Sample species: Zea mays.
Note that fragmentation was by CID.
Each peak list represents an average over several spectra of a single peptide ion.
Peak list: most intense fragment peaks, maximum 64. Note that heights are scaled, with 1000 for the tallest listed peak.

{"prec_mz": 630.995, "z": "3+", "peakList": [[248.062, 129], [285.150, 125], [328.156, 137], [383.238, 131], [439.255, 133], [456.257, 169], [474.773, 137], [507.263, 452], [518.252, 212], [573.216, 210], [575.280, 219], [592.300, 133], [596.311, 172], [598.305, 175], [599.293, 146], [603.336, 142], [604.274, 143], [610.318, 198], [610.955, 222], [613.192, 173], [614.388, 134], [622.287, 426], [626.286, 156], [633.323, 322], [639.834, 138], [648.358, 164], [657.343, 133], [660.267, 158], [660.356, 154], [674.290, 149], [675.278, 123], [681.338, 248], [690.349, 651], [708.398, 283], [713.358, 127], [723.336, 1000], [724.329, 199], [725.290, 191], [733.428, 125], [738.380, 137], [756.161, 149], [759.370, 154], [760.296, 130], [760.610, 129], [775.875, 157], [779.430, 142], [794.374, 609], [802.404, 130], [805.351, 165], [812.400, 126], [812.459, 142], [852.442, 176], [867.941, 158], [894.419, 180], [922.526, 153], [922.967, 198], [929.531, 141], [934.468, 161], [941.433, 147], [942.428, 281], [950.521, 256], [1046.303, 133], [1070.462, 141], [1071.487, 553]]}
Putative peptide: GVALGNPVLEFATDFNAR
Estimated probability: 0.99
Modified residues: none
Molecular formula: C85H131N23O26
Explained intensity: 40%
Backbone bonds with an ion: 10 of 17
Residues the ladder does not order: G1-V2, A3-L4, G5-N6, P7-V8, F15-R18
Peak assignments:
285.15: internal LGN
439.26: internal PVLE
507.26: y4+
604.27: y5-H2O+
622.29: y5+
681.34: y12-H2O++
690.35: y12++
708.40: b8+
723.34: y6+
724.33: y6+ 13C
775.88: y14++
794.37: y7+
867.94: y16++
922.53: a10+
941.43: y8+
950.52: b10+
1070.46: y9+